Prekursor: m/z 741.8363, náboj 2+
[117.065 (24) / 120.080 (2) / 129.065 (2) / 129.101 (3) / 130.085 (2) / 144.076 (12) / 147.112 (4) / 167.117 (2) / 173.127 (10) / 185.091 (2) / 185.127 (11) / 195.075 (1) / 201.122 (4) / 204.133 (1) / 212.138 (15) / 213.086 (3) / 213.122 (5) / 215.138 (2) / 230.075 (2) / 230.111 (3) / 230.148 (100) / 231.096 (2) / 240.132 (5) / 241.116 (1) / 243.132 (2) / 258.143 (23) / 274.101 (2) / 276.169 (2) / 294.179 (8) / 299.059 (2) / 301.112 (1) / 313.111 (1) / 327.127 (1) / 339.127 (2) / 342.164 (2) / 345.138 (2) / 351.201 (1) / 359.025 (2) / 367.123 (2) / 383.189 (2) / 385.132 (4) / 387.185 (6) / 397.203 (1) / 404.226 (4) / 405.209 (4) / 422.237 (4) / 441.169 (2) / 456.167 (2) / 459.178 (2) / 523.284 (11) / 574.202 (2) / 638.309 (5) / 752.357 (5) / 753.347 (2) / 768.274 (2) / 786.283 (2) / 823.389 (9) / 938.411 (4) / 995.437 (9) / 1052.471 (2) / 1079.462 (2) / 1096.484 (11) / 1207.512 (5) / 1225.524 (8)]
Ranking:
1. [+57.0215]-SLETGDANDTQFK [0.70]
Measured neutral mass: 1481.658 Da
Assigned peaks: a1 117.07; imm(F) 120.08; y1-H2O 129.10; y1-NH3 130.09; y1 147.11; internal-ET-H2O 213.09; internal-LE-CO 215.14; internal-ND 230.08; internal-TQ 230.11; a2 230.15; internal-ET 231.10; b2-H2O 240.13; internal-LE 243.13; b2 258.14; internal-TGD 274.10; y2-H2O 276.17; y2 294.18; internal-DAN 301.11; internal-DTQ-H2O 327.13; internal-DTQ 345.14; b3 387.19; y3-H2O 404.23; y3-NH3 405.21; y3 422.24; internal-NDTQ 459.18; y4 523.28; y5 638.31; y6 752.36; y7 823.39; y8 938.41; y9 995.44; y10-NH3 1079.46; y10 1096.48; y11-H2O 1207.51; y11 1225.52

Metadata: Species sampled: Nitrospira moscoviensis. Conditions of this sample: run type: fraction series; strain: M-1; genome: NZ_CP011801.1; material: cells; medium: NOB mineral salts medium with nitrite; setting: membrane bioreactor, steady state; extract: soluble protein fraction, high pH reversed-phase fractionated; fraction: high pH fraction 1. Protease: trypsin. The mass spectrometer was Q Exactive.